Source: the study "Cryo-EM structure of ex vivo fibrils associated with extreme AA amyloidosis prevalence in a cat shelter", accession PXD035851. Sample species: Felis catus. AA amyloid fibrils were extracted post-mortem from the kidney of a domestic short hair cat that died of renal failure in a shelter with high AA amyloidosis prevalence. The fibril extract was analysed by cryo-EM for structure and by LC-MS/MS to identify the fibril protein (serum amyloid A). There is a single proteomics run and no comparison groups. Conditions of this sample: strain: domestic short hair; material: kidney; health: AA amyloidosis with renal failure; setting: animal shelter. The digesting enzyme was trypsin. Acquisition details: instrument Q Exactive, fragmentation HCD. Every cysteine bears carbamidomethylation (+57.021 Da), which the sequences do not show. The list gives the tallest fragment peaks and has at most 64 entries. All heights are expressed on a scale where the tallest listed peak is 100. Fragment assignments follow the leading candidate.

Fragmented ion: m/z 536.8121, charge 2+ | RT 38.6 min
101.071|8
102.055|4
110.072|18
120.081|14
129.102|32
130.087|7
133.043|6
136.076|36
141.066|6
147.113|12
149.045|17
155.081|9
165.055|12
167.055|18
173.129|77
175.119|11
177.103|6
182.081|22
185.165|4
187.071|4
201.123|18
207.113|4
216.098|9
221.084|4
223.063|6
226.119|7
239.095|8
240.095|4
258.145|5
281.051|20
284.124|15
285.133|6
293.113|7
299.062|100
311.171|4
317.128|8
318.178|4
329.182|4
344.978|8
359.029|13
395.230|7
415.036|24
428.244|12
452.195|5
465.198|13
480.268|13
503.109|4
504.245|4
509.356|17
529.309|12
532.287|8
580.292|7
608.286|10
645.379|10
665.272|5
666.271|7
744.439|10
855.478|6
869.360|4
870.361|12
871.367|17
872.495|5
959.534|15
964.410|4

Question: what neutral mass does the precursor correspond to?
The neutral mass is 1071.610 Da, from (m/z − 1.00728) × 2.

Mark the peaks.
immonium Q at 101.071, immonium H at 110.072, immonium F at 120.081, y1-H2O+ at 129.102, y1-NH3+ at 130.087, y1+ at 147.113, a2+ at 173.129, b2+ at 201.123, b3-H2O+ at 311.171, b3+ at 329.182, y3+ at 395.230, b4+ at 428.244, y8++ at 480.268, y4+ at 532.287, y5+ at 645.379, y6+ at 744.439, y7-NH3+ at 855.478, y7+ at 872.495, y8+ at 959.534

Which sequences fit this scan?
ISQVLHFTK (99%)